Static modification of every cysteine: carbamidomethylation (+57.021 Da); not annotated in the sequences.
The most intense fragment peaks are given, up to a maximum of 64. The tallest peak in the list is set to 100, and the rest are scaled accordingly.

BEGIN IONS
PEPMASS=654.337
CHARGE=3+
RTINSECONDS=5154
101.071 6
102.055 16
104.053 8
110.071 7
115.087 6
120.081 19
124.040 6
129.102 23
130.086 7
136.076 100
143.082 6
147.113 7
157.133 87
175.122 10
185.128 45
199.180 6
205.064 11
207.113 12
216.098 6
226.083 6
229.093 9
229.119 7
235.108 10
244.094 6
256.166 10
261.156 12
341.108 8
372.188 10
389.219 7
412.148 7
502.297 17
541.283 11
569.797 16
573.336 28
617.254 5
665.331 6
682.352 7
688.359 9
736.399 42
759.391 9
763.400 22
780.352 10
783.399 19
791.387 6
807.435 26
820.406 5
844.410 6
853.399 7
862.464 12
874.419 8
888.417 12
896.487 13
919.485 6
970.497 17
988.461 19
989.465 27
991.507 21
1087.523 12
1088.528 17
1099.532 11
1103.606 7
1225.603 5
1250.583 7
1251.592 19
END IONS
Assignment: VKDSIGYVEYAYALQNK
Confidence: secure, 99%
Modified residues: none | Calculated mass: 1959.9942 Da | Intensity explained: 41% | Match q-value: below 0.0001 | Observed mass: 1959.989 Da
Marked peaks:
| m/z | ion |
|---|---|
| 101.071 | immonium Q |
| 102.055 | immonium E |
| 129.102 | y1-18 |
| 130.086 | y1-17 |
| 136.076 | immonium Y |
| 147.113 | y1 |
| 261.156 | y2 |
| 372.188 | y3-17 |
| 389.219 | y3 |
| 502.297 | y4 |
| 573.336 | y5 |
| 736.399 | y6 |
| 763.400 | b7 |
| 807.435 | y7 |
| 862.464 | b8 |
| 970.497 | y8 |
| 991.507 | b9 |
| 1099.532 | y9 |
| 1225.603 | b11 |

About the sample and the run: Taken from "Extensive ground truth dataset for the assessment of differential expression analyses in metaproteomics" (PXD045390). Protein digestion was performed with trypsin. Acquisition details: instrument Orbitrap Exploris 480, fragmentation HCD.